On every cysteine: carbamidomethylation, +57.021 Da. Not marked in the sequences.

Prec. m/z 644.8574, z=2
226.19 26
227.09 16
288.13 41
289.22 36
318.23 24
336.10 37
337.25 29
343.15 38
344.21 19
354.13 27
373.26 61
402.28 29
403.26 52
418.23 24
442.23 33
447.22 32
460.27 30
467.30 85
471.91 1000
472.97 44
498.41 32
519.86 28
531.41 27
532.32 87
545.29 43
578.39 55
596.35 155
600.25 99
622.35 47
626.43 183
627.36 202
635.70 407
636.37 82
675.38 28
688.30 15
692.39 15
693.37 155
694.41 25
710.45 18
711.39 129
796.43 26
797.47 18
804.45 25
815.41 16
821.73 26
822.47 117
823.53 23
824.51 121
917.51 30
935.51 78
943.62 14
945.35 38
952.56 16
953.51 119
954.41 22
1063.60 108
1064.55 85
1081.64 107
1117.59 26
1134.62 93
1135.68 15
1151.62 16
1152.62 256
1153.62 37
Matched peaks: y2 +AK(+8) (226.19), y3 +Q (354.13), y4 +L (467.30), y5 +E (596.35), y6 +D (711.39), y7 +L (824.51), y8 +E (953.51), y9 +Q (1081.64), y10 +A (1152.62), b6 (693.37), b7 +E (822.47), b9 +LQ (1063.60), b10 +A (1134.62), b3-18 (318.23), b4-18 (447.22), b6-18 (675.38), b7-18 (804.45), b8-18 (917.51), b10-17 (1117.59), b9(2+) or y9-18(2+) (532.32), precursor-18(2+) (635.70), b7+i (823.53), y8+i (954.41), y10+i (1153.62)
ID: K(+8)AQELDELQAK(+8)
P(correct): 99%
Modified residues: a heavy SILAC label on K1 and a heavy SILAC label on K11
Precursor error: -0.2 ppm
Matched intensity: 45%
Cleavages seen: 10 of 10
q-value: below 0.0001
Taxon: Staphylococcus aureus
Neutral mass: 1287.700 Da
Order not fixed by the main ion series: none

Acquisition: The biological material was derived from Staphylococcus aureus subsp. aureus str. Newman. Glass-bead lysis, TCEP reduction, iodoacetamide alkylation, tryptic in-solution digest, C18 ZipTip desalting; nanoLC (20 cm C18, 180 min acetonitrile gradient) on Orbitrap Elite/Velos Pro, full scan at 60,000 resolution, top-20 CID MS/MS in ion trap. Conditions of this sample: strain: Newman; material: cells; medium: chemically defined medium without methionine; treatment: methionine addition after methionine deprivation; dose: 10 mM methionine. Digestion enzyme: trypsin. The fragment scans are low resolution (about ±0.5 m/z).